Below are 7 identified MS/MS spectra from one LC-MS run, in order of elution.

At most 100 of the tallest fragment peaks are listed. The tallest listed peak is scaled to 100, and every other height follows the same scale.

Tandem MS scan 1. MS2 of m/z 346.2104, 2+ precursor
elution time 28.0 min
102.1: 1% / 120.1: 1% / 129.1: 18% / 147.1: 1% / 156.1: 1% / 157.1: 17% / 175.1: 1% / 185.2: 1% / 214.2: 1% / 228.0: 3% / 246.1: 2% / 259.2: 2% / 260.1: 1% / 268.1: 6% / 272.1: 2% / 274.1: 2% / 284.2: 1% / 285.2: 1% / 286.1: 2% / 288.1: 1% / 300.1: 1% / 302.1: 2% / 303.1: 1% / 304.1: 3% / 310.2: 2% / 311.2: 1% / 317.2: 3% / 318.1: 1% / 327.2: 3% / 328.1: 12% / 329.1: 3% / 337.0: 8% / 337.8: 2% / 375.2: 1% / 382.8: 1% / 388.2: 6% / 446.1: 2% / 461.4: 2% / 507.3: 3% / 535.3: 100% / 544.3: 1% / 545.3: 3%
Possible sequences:
#1 GVFAAVK [very high]
Peak labels:
317.2 y3
388.2 y4
535.3 y5
268.1 y5 2+
157.1 b2
304.1 b3
545.3 b6
286.1 b3-H2O
129.1 a2 or y1-H2O
337.0 parent-H2O 2+

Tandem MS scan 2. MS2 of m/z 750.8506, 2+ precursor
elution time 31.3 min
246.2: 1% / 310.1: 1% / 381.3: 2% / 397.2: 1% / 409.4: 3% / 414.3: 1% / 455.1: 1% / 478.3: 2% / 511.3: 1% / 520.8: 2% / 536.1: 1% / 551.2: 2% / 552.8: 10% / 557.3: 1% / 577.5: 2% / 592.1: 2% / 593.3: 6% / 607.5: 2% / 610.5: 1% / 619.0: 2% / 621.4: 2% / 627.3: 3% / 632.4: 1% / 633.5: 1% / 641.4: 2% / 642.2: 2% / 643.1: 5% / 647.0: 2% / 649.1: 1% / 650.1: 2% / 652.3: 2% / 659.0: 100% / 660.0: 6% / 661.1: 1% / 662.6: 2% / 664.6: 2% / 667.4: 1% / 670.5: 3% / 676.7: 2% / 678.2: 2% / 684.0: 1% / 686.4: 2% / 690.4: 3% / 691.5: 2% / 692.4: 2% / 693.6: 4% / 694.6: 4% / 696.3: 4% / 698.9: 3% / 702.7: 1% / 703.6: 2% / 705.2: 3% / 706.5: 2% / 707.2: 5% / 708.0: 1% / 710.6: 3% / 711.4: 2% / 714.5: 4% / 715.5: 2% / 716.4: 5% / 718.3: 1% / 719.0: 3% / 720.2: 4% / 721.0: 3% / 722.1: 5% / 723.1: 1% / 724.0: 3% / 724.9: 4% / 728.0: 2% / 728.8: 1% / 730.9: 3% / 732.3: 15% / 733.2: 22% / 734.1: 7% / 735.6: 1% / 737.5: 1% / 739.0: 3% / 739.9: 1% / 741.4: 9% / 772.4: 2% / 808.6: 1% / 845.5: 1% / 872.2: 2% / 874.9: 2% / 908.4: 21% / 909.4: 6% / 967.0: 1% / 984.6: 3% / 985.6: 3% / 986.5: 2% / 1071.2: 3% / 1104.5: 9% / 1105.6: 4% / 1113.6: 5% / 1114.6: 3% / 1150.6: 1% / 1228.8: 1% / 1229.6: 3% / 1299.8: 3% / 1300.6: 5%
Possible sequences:
#1 LAPDPVPDSM[+15.9949]TDAR [very high]
Peak labels:
696.3 y6
908.4 y8
1104.5 y10
552.8 y10 2+
659.0 y12 2+
593.3 b6
690.4 b7
741.4 parent-H2O 2+
909.4 y8 isotope
1105.6 y10 isotope

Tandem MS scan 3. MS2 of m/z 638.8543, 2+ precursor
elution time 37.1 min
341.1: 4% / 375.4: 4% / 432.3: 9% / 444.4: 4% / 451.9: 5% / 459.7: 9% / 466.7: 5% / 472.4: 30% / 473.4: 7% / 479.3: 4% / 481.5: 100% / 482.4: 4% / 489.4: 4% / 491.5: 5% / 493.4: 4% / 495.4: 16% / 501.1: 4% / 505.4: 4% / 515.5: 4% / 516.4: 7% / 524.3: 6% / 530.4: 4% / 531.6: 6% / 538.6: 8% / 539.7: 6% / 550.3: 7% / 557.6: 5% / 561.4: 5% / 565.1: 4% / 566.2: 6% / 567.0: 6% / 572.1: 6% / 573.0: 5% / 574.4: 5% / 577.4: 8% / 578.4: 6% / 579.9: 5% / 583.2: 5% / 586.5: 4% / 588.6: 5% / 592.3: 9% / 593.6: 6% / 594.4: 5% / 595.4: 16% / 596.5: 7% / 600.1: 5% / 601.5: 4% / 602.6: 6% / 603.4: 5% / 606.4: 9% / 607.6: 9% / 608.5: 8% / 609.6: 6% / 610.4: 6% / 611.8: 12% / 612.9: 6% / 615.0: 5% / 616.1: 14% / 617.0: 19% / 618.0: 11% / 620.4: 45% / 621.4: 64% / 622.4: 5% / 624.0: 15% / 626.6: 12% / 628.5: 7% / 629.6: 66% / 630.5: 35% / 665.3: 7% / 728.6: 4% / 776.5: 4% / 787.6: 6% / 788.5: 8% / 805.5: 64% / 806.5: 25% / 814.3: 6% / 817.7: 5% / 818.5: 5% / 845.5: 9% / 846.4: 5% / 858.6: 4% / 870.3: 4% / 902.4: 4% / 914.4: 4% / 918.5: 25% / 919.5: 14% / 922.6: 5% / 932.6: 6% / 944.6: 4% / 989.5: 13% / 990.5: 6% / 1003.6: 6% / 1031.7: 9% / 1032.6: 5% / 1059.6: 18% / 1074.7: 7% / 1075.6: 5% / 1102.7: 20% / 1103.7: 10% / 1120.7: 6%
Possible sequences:
#1 SIDRPLYSVAR [very high]
Peak labels:
432.3 y4
595.4 y5
805.5 y7
481.5 y8 2+
472.4 b4
845.5 b7
932.6 b8
1031.7 b9
1102.7 b10
577.4 y5-H2O
787.6 y7-H2O
788.5 y7-NH3
944.6 y8-NH3
1059.6 y9-NH3
444.4 a4
629.6 parent-H2O 2+
473.4 b4 isotope
596.5 y5 isotope
806.5 y7 isotope
846.4 b7 isotope
1032.6 b9 isotope
1103.7 b10 isotope

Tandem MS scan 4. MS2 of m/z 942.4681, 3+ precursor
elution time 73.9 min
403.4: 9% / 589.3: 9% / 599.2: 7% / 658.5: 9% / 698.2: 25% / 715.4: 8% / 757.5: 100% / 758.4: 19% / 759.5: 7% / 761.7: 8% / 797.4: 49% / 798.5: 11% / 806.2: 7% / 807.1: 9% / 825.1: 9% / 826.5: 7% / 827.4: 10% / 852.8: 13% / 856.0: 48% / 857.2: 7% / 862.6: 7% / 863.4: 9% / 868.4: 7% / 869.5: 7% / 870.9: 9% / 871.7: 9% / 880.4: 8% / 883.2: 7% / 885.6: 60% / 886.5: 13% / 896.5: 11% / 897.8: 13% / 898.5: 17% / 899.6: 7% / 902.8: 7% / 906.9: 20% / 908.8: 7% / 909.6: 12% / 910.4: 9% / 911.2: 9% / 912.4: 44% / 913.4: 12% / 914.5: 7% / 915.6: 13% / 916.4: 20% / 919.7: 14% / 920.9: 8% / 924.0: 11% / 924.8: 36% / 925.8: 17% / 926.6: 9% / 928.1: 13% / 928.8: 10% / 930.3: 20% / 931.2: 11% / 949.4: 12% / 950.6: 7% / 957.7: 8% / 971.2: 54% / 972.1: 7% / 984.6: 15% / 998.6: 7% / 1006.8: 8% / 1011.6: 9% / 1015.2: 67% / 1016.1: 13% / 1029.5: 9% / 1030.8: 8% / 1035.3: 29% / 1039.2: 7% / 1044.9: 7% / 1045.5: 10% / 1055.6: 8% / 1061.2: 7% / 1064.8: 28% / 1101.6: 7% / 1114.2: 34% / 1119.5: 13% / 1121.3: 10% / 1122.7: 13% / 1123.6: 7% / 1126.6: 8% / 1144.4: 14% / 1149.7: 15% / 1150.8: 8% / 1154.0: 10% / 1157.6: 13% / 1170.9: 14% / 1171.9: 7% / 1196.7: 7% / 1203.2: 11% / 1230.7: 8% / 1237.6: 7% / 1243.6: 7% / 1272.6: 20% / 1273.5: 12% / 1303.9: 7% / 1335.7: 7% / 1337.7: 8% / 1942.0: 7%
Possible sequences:
#1 LAEGDLVVDPIDDVDM[+15.9949]QVQPASVDLR [very high]
Peak labels:
403.4 y3
589.3 y5
757.5 y7
885.6 y8
984.6 y9
852.8 y15 2+
908.8 y16 2+
957.7 y17 2+
1015.2 y18 2+
1064.8 y19 2+
1114.2 y20 2+
1170.9 y21 2+
599.2 b6
698.2 b7
797.4 b8
912.4 b9
1122.7 b11
1237.6 b12
971.2 b18 2+
1035.3 b19 2+
1119.5 b21 2+
868.4 y8-NH3
1055.6 y19-H2O 2+
1203.2 b23-H2O 2+
758.4 y7 isotope
798.5 b8 isotope
886.5 y8 isotope
913.4 b9 isotope
1123.6 b11 isotope

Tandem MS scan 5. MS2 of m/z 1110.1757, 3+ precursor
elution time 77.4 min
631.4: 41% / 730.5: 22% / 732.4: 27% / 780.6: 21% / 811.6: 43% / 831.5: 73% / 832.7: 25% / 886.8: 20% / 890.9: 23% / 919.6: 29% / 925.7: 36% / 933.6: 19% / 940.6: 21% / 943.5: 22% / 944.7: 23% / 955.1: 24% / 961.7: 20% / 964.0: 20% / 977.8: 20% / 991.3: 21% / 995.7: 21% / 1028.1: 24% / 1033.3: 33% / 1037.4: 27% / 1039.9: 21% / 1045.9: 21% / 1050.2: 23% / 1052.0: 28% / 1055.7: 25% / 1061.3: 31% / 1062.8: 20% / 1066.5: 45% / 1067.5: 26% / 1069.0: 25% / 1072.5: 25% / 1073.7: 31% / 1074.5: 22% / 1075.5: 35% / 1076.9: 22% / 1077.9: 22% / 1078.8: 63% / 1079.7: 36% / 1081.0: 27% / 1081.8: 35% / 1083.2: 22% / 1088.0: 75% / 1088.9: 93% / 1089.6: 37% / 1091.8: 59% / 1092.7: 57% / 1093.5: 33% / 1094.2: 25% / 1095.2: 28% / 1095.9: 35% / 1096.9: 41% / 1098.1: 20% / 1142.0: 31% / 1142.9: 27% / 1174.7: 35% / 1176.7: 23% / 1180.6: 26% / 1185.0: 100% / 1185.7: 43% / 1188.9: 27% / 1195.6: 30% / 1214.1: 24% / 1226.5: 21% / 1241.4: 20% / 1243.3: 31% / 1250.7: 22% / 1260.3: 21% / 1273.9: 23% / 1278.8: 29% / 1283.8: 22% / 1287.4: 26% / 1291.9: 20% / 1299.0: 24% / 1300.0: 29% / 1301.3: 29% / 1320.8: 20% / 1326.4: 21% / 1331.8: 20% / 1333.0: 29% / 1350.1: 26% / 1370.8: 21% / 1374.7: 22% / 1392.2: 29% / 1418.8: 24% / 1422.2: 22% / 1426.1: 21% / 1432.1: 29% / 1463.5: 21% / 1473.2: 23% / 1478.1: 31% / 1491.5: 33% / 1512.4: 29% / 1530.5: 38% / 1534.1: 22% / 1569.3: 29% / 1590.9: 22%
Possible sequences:
#1 WSTLGSDTISAGESVVVQDTDEDGFANGDTVR [high]
Peak labels:
732.4 y7
1180.6 y11
919.6 y17 2+
1185.0 y23 2+
1291.9 y25 2+
1176.7 b12
1491.5 b15
1590.9 b16
1075.5 b21 2+
943.5 b9-H2O
1478.1 y29 2+ or b29 2+

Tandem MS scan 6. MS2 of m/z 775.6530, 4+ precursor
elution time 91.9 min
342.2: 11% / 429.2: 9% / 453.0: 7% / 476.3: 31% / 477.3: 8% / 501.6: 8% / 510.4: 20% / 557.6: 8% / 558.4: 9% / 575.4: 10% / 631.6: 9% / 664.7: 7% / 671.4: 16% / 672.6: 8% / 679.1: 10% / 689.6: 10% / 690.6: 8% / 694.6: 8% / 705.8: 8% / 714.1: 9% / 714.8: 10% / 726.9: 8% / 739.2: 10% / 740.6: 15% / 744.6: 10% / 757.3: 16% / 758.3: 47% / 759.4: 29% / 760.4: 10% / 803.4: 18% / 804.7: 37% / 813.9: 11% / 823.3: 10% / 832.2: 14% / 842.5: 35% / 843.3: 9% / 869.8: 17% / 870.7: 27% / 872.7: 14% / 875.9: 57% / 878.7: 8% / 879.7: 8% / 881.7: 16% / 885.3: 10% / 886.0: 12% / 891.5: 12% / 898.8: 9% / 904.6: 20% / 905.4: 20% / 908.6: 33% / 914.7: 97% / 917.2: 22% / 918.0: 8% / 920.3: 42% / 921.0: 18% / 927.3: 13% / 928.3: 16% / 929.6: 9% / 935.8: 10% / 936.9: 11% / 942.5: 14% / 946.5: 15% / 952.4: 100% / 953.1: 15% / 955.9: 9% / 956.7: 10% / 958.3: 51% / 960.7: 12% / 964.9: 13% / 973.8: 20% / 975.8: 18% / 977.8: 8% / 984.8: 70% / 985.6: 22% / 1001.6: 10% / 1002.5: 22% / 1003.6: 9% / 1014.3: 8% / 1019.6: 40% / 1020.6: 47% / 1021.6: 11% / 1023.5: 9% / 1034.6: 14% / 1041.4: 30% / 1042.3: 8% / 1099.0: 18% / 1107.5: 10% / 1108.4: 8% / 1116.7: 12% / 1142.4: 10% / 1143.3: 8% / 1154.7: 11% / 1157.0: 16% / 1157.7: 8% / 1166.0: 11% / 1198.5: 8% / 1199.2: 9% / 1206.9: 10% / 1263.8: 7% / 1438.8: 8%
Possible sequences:
#1 DLLSELVVDAVLAVKDDDGIDTNNVSIEK [very high]
Peak labels:
476.3 y4
575.4 y5
689.6 y6
803.4 y7
904.6 y8
453.0 y8 2+
1019.6 y9
881.7 y16 2+
917.2 y17 2+
973.8 y18 2+
1023.5 y19 2+
1166.0 y22 2+
920.3 y26 3+
958.3 y27 3+
342.2 b3
429.2 b4
558.4 b5
671.4 b6
869.8 b8
1154.7 b11
898.8 b17 2+
1041.4 b20 2+
1099.0 b21 2+
1001.6 y9-H2O
1002.5 y9-NH3
832.2 y15 2+ or b16-H2O 2+
984.8 b19 2+ or b9
477.3 y4 isotope
672.6 b6 isotope
1003.6 y9-NH3 isotope

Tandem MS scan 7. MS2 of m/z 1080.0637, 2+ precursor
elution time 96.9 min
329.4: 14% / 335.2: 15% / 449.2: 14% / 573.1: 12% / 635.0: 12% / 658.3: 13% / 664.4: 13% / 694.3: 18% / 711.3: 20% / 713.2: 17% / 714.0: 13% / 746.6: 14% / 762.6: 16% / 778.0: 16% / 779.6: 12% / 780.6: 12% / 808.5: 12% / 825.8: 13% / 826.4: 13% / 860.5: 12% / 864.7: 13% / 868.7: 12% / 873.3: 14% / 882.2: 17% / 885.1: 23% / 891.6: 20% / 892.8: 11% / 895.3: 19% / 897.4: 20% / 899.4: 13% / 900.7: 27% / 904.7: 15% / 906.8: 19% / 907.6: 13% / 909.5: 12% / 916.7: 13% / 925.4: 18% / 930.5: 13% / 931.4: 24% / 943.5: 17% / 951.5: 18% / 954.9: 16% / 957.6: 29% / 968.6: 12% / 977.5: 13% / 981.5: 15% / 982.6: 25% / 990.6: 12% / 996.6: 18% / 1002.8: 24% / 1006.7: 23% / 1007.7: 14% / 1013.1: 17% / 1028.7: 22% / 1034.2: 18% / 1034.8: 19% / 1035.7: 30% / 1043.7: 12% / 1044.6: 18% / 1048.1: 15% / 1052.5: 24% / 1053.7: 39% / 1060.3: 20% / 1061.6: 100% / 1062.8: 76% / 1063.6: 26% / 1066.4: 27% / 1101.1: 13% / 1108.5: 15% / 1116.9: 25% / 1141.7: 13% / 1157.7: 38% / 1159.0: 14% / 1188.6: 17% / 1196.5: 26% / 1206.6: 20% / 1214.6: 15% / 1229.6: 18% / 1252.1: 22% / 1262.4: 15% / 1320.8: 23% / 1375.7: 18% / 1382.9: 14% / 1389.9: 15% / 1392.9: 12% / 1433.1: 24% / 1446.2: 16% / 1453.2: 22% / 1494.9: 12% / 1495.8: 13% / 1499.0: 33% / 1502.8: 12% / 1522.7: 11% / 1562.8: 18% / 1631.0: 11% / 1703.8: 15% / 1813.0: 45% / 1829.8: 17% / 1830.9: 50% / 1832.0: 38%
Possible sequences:
#1 IQELIEIYEAGELESLPGR [high]
Peak labels:
329.4 y3
900.7 y8
957.6 y9
1028.7 y10
1157.7 y11
1320.8 y12
1562.8 y14
895.3 y16 2+
1631.0 b14
1830.9 b16
1813.0 b16-H2O
1832.0 b16 isotope

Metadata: Sample source (organism): Haloferax volcanii. Cleaved with trypsin. MS/MS on LTQ Orbitrap Velos, fragmentation by CID. Expect fragment mass errors of up to 0.5 m/z.